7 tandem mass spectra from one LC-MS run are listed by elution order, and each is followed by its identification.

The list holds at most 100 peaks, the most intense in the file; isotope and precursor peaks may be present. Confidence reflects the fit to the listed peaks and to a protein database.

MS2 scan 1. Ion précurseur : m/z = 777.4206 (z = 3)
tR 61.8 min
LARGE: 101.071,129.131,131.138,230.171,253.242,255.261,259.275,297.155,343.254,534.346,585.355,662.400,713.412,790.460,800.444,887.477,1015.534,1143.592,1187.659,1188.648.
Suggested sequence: (tmt)-IAGNQSSQQPAQTQQASK(tmt)
Assignment confidence: 0.99
Other candidates: none close
Calculated monoisotopic mass: 2329.2392 Da
Intensity explained: 80%
Organism: Mytilus galloprovincialis
Observed mass: 2329.240 Da
Residues the ladder does not order: A2-N4, P10-T13, A16-K18
Identified fragments:
m/z 101.071: imm(Q)
m/z 129.131: reporter
m/z 131.138: reporter
m/z 230.171: whole tag
m/z 297.155: internal QPA
m/z 343.254: b1
m/z 534.346: y3
m/z 585.355: b4
m/z 662.400: y4
m/z 713.412: b5
m/z 790.460: y5
m/z 800.444: b6
m/z 887.477: b7
m/z 1015.534: b8
m/z 1143.592: b9
m/z 1187.659: y9

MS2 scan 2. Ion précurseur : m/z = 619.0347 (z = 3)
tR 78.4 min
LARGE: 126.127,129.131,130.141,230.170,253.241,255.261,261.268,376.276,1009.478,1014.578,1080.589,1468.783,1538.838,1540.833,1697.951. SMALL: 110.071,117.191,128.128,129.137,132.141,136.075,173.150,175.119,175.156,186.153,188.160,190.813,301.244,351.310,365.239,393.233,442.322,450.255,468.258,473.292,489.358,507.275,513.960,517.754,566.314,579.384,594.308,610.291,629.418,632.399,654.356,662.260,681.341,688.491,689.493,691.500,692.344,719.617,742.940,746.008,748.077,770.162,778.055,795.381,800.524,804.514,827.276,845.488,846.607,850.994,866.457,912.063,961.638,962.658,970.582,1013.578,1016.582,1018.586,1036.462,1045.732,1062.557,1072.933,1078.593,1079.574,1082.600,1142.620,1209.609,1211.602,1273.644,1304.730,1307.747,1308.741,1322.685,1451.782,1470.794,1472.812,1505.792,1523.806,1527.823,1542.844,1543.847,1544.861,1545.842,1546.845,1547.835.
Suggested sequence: (tmt)-YGGSSNVDK(tmt)IK(tmt)
Assignment confidence: 0.90
Other candidates: none close
Calculated monoisotopic mass: 1854.0819 Da
Intensity explained: 39%
Organism: Mytilus galloprovincialis
Observed mass: 1854.082 Da
Residues the ladder does not order: none
Identified fragments:
m/z 126.127: reporter
m/z 128.128: reporter
m/z 129.131: reporter
m/z 129.137: reporter
m/z 130.141: reporter
m/z 136.075: imm(Y)
m/z 230.170: whole tag
m/z 365.239: a1
m/z 376.276: y1
m/z 393.233: b1
m/z 450.255: b2
m/z 489.358: y2
m/z 507.275: b3
m/z 566.314: a4
m/z 594.308: b4
m/z 681.341: b5
m/z 795.381: b6
m/z 961.638: y4
m/z 1009.478: b8

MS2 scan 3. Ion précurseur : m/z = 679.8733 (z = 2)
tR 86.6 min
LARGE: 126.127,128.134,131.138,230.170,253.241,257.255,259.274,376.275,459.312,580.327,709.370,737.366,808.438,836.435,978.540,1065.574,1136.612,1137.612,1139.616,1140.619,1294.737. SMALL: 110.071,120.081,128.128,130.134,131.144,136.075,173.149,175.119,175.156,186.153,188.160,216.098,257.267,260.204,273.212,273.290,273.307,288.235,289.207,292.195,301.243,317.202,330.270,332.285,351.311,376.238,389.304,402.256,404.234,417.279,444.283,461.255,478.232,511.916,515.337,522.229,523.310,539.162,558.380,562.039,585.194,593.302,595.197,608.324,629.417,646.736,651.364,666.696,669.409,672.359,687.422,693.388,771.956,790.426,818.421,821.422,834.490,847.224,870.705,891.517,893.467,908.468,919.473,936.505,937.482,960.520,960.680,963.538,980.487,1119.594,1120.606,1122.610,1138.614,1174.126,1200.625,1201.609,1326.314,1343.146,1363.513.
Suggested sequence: (tmt)-SSGFEVM(ox)K(tmt)
Assignment confidence: 0.90
Other candidates: none close
Calculated monoisotopic mass: 1357.7317 Da
Intensity explained: 45%
Organism: Mytilus galloprovincialis
Observed mass: 1357.732 Da
Residues the ladder does not order: none
Identified fragments:
m/z 120.081: imm(F)
m/z 126.127: reporter
m/z 128.128: reporter
m/z 128.134: reporter
m/z 130.134: reporter
m/z 131.138: reporter
m/z 131.144: reporter
m/z 230.170: whole tag
m/z 289.207: a1
m/z 317.202: b1
m/z 376.238: a2
m/z 376.275: y1
m/z 404.234: b2
m/z 459.312: y2-CH4SO
m/z 461.255: b3
m/z 523.310: y2
m/z 558.380: y3-CH4SO
m/z 580.327: a4
m/z 608.324: b4
m/z 687.422: y4-CH4SO
m/z 709.370: a5
m/z 737.366: b5
m/z 808.438: a6
m/z 818.421: b6-H2O
m/z 834.490: y5-CH4SO
m/z 836.435: b6
m/z 891.517: y6-CH4SO
m/z 919.473: b7-CH4SO
m/z 978.540: y7-CH4SO

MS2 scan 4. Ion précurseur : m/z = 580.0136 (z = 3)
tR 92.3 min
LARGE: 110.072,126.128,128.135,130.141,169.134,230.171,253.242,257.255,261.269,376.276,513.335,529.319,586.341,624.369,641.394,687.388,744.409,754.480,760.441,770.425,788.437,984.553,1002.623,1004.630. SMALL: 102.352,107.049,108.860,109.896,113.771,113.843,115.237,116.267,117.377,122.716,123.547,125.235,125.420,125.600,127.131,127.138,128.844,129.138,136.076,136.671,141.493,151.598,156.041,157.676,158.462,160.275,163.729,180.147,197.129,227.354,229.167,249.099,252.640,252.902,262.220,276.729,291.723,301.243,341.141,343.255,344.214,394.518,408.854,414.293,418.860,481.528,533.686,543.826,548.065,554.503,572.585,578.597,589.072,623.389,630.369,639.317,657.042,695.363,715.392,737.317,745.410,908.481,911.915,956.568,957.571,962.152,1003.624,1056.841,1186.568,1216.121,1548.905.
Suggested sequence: (tmt)-LADTGTPVLQHK(tmt)
Assignment confidence: 0.99
Other candidates: none close
Calculated monoisotopic mass: 1737.0191 Da
Intensity explained: 54%
Organism: Mytilus galloprovincialis
Observed mass: 1737.019 Da
Residues the ladder does not order: P7-V8
Identified fragments:
m/z 110.072: imm(H)
m/z 126.128: reporter
m/z 127.131: reporter
m/z 127.138: reporter
m/z 128.135: reporter
m/z 129.138: reporter
m/z 130.141: reporter
m/z 230.171: whole tag
m/z 343.255: b1
m/z 376.276: y1
m/z 414.293: b2
m/z 513.335: y2
m/z 529.319: b3
m/z 624.369: y3-NH3
m/z 630.369: b4
m/z 641.394: y3
m/z 687.388: b5
m/z 754.480: y4
m/z 760.441: a6
m/z 770.425: b6-H2O
m/z 788.437: b6
m/z 956.568: a8
m/z 957.571: a8 iso1
m/z 984.553: b8

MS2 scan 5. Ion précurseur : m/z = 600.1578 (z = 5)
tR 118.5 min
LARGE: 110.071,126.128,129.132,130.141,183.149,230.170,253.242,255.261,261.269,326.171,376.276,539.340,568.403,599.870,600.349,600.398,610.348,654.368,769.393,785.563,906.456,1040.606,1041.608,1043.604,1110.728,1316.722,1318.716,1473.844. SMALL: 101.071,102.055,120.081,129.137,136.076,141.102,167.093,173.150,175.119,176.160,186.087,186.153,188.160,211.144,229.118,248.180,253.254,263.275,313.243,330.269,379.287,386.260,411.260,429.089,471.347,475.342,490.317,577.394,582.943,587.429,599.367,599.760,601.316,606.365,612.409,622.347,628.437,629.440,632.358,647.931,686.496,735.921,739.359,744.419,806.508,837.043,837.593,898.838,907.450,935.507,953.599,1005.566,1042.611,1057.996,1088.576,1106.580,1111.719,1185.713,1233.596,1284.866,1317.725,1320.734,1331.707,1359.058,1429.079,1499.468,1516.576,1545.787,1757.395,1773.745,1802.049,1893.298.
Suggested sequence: (tmt)-K(tmt)VVPIDIANDPIK(tmt)HDDYK(tmt)
Assignment confidence: 0.99
Other candidates: none close
Calculated monoisotopic mass: 2995.7518 Da
Intensity explained: 50%
Organism: Mytilus galloprovincialis
Observed mass: 2995.753 Da
Residues the ladder does not order: P4-D6, N9-D10, P11-I12
Identified fragments:
m/z 110.071: imm(H)
m/z 126.128: reporter
m/z 129.132: reporter
m/z 129.137: reporter
m/z 130.141: reporter
m/z 136.076: imm(Y)
m/z 230.170: whole tag
m/z 326.171: internal PID
m/z 376.276: y1
m/z 539.340: y2
m/z 568.403: internal PIK(tmt)
m/z 587.429: b1
m/z 610.348: internal K(tmt)HD
m/z 612.409: b7++
m/z 632.358: y6++
m/z 647.931: b8++
m/z 654.368: y3
m/z 686.496: b2
m/z 769.393: y4
m/z 785.563: b3
m/z 906.456: y5
m/z 935.507: y12-NH3++
m/z 1110.728: b6
m/z 1473.844: y8

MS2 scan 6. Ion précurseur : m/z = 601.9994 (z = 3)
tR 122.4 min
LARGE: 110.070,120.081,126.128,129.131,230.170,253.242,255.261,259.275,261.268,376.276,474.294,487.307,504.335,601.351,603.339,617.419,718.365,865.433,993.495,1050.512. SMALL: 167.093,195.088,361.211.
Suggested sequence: (tmt)-MLEDFQGHLQK(tmt)
Assignment confidence: 0.99
Other candidates: none close
Calculated monoisotopic mass: 1802.9755 Da
Intensity explained: 68%
Observed mass: 1802.976 Da
Residues the ladder does not order: E3-D4
Identified fragments:
m/z 110.070: imm(H)
m/z 120.081: imm(F)
m/z 126.128: reporter
m/z 129.131: reporter
m/z 167.093: internal GH-CO
m/z 195.088: internal GH
m/z 230.170: whole tag
m/z 361.211: b1
m/z 376.276: y1
m/z 474.294: b2
m/z 487.307: y2-NH3
m/z 504.335: y2
m/z 617.419: y3
m/z 718.365: b4
m/z 865.433: b5
m/z 993.495: b6
m/z 1050.512: b7

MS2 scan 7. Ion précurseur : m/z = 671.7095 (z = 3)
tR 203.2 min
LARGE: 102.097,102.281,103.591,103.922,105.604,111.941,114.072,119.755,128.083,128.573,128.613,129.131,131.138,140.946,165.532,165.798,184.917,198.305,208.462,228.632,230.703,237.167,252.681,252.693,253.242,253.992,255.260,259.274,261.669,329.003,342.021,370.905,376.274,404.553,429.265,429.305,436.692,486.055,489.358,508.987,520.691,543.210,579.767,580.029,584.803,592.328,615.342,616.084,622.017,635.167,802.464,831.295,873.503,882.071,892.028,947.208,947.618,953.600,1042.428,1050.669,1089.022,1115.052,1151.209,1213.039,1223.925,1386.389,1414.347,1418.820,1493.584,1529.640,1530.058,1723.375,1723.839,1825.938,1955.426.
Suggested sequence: (tmt)-AQYPIAEMVEYLK(tmt)
Assignment confidence: 0.90
Other candidates: none close
Calculated monoisotopic mass: 2012.1058 Da
Intensity explained: 14%
Organism: Mytilus galloprovincialis
Observed mass: 2012.107 Da
Residues the ladder does not order: A1-Q2, P4-I5, E7-Y11
Identified fragments:
m/z 129.131: reporter
m/z 131.138: reporter
m/z 376.274: y1
m/z 429.265: b2
m/z 489.358: y2
m/z 592.328: b3
m/z 802.464: b5
m/z 873.503: b6

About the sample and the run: This sample is of Mytilus galloprovincialis origin. Recorded for this sample: run type: fraction series; material: gills; mixed conditions: control, solvent control (acetone) and TDCPP 10 µg/L at 7 and 28 days; extract: high pH reversed-phase peptide fraction; fraction: fraction 5. The digest was prepared with trypsin. Instrument: LTQ Orbitrap Elite.